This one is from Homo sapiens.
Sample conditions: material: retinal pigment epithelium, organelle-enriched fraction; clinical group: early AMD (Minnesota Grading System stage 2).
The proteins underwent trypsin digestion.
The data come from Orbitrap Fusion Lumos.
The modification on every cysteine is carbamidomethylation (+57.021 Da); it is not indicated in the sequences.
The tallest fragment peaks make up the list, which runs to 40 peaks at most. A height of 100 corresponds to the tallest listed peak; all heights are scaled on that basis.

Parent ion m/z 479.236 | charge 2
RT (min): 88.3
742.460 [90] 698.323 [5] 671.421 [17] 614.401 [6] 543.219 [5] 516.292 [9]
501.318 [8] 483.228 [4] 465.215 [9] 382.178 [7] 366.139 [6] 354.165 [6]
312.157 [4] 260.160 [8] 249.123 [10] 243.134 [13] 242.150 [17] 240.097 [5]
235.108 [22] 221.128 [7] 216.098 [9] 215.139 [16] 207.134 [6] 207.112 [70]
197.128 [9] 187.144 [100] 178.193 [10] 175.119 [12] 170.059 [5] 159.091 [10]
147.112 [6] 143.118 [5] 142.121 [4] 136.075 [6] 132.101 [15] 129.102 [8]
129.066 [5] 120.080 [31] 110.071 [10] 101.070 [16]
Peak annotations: 132.101 -> y1 +L, 260.160 -> y2 +Q, 235.108 -> b2 +SF, 382.178 -> b3 +F, 483.228 -> b4 +T, 698.323 -> b6 +SQ, 242.150 -> y2-H2O, 243.134 -> y2-NH3, 465.215 -> b4-H2O, 207.112 -> a2, 101.070 -> immonium Q, 120.080 -> immonium F
Top candidate: SFFTSQQL, 99%
PTMs: none
Chemical formula: C44H64N10O14
Calculated monoisotopic mass: 956.4603 Da
Intensity explained: 35%
Cleavages seen: 5 of 7
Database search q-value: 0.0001
Species: Homo sapiens